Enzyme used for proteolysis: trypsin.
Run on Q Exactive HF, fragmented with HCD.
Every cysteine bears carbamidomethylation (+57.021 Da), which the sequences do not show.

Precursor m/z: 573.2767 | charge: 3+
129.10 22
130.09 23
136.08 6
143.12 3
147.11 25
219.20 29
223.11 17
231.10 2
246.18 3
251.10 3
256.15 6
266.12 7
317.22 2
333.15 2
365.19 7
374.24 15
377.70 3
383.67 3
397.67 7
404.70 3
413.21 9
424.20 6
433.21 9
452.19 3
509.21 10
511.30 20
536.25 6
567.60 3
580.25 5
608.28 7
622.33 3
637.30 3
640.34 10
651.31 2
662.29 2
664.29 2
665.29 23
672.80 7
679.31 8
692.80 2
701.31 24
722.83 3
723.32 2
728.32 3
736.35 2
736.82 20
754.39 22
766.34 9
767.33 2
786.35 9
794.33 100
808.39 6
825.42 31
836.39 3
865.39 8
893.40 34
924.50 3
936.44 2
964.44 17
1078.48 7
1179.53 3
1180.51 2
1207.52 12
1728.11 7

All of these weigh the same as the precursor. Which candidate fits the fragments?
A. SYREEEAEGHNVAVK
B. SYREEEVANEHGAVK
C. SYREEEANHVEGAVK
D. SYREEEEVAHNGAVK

Answer: B (SYREEEVANEHGAVK).

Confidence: confident
Fragment annotation: y(1)-H2O 129.10, y(1)-NH3 130.09, immonium Y 136.08, y(1) 147.11, a(2) 223.11, y(2) 246.18, b(2) 251.10, y(5) 2+ 256.15, int. HGA 266.12, y(3) 317.22, b(5) 2+ 333.15, int. HGAV 365.19, y(4) 374.24, y(7) 2+ 377.70, b(6) 2+ 397.67, y(8)-NH3 2+ 404.70, y(8) 2+ 413.21, int. ANEH 452.19, y(5) 511.30, b(4) 536.25, parent-NH3 3+ 567.60, y(6)-H2O 622.33, a(5) 637.30, y(6) 640.34, b(5) 665.29, b(11) 2+ 672.80, b(12)-NH3 2+ 692.80, b(12) 2+ 701.31, b(13)-NH3 2+ 728.32, b(13) 2+ 736.82, y(7) 754.39, a(6) 766.34, b(14) 2+ 786.35, b(6) 794.33, y(8)-NH3 808.39, y(8) 825.42, b(7) 893.40, y(9) 924.50, a(8) 936.44, b(8) 964.44, b(9) 1078.48, a(10) 1179.53, b(10) 1207.52